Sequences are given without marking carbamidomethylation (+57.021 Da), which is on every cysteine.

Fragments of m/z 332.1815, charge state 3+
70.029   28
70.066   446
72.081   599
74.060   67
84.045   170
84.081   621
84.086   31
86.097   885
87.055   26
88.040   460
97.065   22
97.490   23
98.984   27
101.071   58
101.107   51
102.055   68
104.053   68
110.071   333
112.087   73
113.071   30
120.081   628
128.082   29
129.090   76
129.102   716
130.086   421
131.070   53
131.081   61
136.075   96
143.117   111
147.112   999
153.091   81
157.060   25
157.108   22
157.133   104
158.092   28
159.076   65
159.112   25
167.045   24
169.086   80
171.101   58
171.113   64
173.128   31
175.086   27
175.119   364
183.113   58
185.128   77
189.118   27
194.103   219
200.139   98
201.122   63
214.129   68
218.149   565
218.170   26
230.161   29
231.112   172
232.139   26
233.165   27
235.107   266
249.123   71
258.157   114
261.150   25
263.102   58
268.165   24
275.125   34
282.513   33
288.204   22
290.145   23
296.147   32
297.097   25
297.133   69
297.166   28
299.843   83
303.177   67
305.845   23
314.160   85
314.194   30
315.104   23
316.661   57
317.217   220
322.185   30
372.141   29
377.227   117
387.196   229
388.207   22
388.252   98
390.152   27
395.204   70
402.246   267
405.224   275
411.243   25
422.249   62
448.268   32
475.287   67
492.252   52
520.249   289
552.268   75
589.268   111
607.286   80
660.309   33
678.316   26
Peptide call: RTFDSAVAK (confidence 0.99)
Error: -1.7 ppm
Intensity explained: 52%
Bond coverage: 7 of 8
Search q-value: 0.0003
Protein match: MICOS complex subunit Mic60 (Immt, Q8CAQ8)
Protein's organism: Mus musculus
Order not fixed by the main ion series: R1-T2
Assigned peaks: {"72.081": "immonium V", "74.060": "y1++", "84.081": "immonium K-NH3", "88.040": "immonium D", "101.107": "immonium K", "112.087": "immonium R-NH3", "120.081": "immonium F", "129.102": "y1-H2O+", "130.086": "y1-NH3+", "147.112": "y1+", "159.112": "y3++", "200.139": "y2-H2O+", "201.122": "y2-NH3+", "218.149": "y2+", "230.161": "a2+", "258.157": "b2+", "317.217": "y3+", "377.227": "a3+", "388.252": "y4+", "405.224": "b3+", "475.287": "y5+", "492.252": "a4+", "520.249": "b4+", "589.268": "b5-H2O+", "607.286": "b5+", "660.309": "b6-H2O+", "678.316": "b6+"}

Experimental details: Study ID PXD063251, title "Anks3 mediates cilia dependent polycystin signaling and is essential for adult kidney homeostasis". Organism(s): Mus musculus. Conditions of this sample: strain: Pkd1 flox/flox; Pax8rtTA; TetOCre; material: primary kidney cell culture; extract: anti-Anks3 immunoprecipitate, 75 kDa gel band. The digesting enzyme was trypsin. The measurements were made on Q Exactive Plus.